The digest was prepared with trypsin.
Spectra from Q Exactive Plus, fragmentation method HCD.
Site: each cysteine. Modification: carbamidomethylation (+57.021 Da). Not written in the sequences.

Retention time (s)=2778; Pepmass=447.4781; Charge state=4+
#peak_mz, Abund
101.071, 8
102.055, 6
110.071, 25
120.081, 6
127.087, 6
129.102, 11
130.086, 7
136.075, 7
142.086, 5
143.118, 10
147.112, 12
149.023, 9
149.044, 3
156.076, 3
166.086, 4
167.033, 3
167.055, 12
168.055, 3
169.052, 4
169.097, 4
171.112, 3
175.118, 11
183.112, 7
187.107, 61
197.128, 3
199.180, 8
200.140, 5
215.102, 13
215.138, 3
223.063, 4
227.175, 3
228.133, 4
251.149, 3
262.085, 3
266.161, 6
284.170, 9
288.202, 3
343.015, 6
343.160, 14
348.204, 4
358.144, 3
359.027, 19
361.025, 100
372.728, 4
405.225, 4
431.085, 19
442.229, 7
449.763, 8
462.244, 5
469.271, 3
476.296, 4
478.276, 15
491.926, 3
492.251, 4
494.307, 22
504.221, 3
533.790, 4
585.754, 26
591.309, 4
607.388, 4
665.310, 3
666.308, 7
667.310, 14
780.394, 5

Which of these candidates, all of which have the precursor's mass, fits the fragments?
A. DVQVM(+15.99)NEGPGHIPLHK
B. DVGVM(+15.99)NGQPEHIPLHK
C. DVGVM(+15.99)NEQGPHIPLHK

(A)

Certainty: near certain, 99%
Interpreted peaks:
ion	m/z
Imm-Q	101.071
Imm-E	102.055
Imm-H	110.071
y1-H2O	129.102
y1-NH3	130.086
y1	147.112
a2	187.107
b2	215.102
y2-H2O	266.161
y2	284.170
b3	343.160
internal HIP	348.204
y6²⁺	372.728
internal PGHI	405.225
b4	442.229
y8²⁺	449.763
y4-H2O	476.296
y9²⁺	478.276
y4	494.307
y10-H2O²⁺	533.790
y11-NH3²⁺	591.309
y5	607.388